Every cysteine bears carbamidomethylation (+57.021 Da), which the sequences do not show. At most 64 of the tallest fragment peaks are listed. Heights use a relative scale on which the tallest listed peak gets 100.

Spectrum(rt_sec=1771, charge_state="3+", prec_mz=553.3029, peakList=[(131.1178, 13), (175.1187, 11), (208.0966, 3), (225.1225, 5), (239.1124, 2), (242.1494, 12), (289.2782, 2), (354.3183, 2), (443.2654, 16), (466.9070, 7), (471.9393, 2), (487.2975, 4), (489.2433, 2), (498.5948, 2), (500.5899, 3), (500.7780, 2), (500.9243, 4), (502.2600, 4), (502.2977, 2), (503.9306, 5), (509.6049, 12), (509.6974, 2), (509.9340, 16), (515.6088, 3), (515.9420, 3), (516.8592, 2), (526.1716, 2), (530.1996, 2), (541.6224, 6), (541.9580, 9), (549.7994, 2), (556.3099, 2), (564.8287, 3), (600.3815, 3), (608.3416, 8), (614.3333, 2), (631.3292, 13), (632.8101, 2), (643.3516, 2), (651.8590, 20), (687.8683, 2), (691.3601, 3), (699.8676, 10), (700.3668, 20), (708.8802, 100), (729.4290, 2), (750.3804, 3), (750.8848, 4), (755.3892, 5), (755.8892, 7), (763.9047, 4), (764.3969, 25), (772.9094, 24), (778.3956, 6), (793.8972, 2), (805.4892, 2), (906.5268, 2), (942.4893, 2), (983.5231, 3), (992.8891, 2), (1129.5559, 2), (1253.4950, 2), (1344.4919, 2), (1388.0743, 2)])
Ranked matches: {"LQNSSKDRELQALR": 0.99}
PTMs: none
Chemical formula: C68H120N24O24
Mass error: -2.3 ppm
Matched intensity: 61%
Source protein: Kinesin-like protein KIF1C (KIF1C, O43896)
Residues: 849-862
Measured neutral mass: 1656.887 Da
Residues whose order the peaks leave open: Q11-L13
Ions assigned: [(175.1187, "y1"), (225.1225, "b2-NH3"), (242.1494, "b2"), (443.2654, "y7^2"), (487.2975, "y4"), (500.7780, "y8^2"), (515.6088, "y13^3"), (515.9420, "y13^3 13C"), (556.3099, "y9-NH3^2"), (564.8287, "y9^2"), (600.3815, "y5"), (608.3416, "y10^2"), (643.3516, "y11-NH3^2"), (651.8590, "y11^2"), (700.3668, "y12-NH3^2"), (708.8802, "y12^2"), (729.4290, "y6"), (763.9047, "y13-H2O^2"), (764.3969, "y13-NH3^2"), (772.9094, "y13^2"), (983.5231, "y8-NH3")]

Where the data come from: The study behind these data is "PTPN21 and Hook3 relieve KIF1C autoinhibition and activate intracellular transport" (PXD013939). Biological source: Homo sapiens. The peptides result from digestion with trypsin. Which instrument? Orbitrap Fusion.